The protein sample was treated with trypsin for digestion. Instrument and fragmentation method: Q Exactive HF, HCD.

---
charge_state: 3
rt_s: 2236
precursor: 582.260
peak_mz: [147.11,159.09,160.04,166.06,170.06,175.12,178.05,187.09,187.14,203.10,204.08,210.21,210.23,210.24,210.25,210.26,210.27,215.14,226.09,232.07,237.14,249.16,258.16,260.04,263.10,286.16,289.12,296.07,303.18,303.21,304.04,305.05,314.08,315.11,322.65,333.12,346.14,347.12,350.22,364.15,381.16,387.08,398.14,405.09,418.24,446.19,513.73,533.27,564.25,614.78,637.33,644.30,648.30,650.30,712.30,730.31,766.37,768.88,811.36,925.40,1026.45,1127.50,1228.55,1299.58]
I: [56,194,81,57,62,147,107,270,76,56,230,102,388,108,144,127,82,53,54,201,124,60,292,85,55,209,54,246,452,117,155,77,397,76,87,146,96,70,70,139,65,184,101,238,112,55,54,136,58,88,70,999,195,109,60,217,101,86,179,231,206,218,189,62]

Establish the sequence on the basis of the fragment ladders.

The neutral mass is 1743.758 Da for the 3+ precursor at m/z 582.260.

y ions in order from the C-terminus, measured from water plus a proton (19.018):
y1 147.11: +128.09 = K
y2 303.21: +156.10 = R
y3 418.24: +115.03 = D
y4 533.27: +115.03 = D
y5 648.30: +115.03 = D
y6 811.36: +163.06 = Y
y7 925.40: +114.04 = N
y8 1026.45: +101.05 = T
y9 1127.50: +101.05 = T
y10 1228.55: +101.05 = T
y11 1299.58: +71.03 = A
From the last y ion up to MH+: 445.19 = an unassigned stretch

The b ladder begins at 1.007 (a proton) and is read from the N-terminus:
b2 286.16: +285.15 = a gap consistent with E + R, or V + W
b3 446.19: +160.03 = C(+57.02)

Putting the steps together: (285.15 Da)C(cam)ATTTNYDDDRK. This is not a full sequence.

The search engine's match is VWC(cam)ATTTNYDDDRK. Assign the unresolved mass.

285.15: VW, 285.148 by calculation
The whole peptide comes to 1743.752 Da, against 1743.758 measured.

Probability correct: 0.99
Fragment annotation: 147.11 y1; 159.09 imm W; 258.16 a2; 286.16 b2; 303.21 y2; 315.11 internal C(cam)AT-H2O; 333.12 internal C(cam)AT; 418.24 y3; 446.19 b3; 513.73 y8++; 533.27 y4; 564.25 y9++; 614.78 y10++; 648.30 y5; 650.30 y11++; 730.31 y12++; 811.36 y6; 925.40 y7; 1026.45 y8; 1127.50 y9; 1228.55 y10; 1299.58 y11